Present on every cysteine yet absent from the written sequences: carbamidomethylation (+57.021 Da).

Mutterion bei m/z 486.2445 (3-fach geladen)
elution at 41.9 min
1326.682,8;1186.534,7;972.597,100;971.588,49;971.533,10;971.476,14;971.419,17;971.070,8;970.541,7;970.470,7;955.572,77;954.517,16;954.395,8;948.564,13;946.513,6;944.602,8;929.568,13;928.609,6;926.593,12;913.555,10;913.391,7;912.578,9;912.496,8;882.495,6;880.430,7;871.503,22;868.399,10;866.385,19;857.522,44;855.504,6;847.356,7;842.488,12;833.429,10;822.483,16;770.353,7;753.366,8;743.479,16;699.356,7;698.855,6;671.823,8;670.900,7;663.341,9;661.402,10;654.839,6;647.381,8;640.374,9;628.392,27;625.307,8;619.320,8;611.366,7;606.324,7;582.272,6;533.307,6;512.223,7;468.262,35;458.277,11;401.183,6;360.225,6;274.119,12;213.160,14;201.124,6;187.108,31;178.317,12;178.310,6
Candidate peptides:
#1 DHNQLQEVKAGAF (prob. 90%)
Chemical formula: C63H97N19O21
Calculated mass: 1455.7106 Da
Bond coverage: 6 of 12
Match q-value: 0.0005
Protein's organism: Homo sapiens
Observed mass: 1455.712 Da
Order not shown by the fragments: H2-Q4, E7-G11
Fragment assignments:
z8+: 833.429
z12++: 663.341
c11++: 619.320
c5+: 625.307
c6+: 753.366
z12+H+: 1326.682
c4+: 512.223
c12++: 654.839
z9+: 946.513

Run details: Sample origin: Homo sapiens. The study asks whether a non-polymerizing form of uromodulin that keeps the external hydrophobic patch (THP+EHP) exists in urine and serum. Uromodulin was immunoprecipitated from human urine (after removing polymerizing THP) or from serum and digested with trypsin or chymotrypsin to map its C terminus by LC-MS/MS with different fragmentation modes. The sample: method: Orbitrap Fusion Lumos, chymotrypsin digest, EThcD. The enzyme used for digestion was chymotrypsin. Fragmentation was carried out by EThcD.